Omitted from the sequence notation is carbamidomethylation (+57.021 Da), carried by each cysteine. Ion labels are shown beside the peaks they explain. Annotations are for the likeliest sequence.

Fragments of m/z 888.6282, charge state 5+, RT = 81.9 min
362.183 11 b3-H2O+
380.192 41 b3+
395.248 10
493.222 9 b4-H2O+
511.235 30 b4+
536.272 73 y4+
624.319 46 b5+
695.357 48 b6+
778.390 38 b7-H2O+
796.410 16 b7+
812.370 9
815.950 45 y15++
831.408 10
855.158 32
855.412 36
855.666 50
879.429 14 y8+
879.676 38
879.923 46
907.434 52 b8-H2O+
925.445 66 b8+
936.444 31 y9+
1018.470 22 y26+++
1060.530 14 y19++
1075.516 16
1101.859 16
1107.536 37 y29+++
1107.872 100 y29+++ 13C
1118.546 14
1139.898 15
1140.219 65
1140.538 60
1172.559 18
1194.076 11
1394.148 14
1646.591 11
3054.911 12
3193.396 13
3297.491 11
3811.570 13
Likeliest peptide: ELHMLATEPPPGITCWQDKDQMDDLRAQILGGANTPYEK (fairly high, 90%)
PTMs: only the fixed ones; Chemical formula: C192H300N52O63S3; Calculated monoisotopic mass: 4438.1032 Da; Mass error: +0.3 ppm; Intensity explained: 57%; Species: Homo sapiens

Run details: Biological source: Homo sapiens. Sample conditions: material: cultured colon cancer cells; method: Q Exactive LC-MS/MS. Enzyme: trypsin. The spectra were recorded with HCD fragmentation.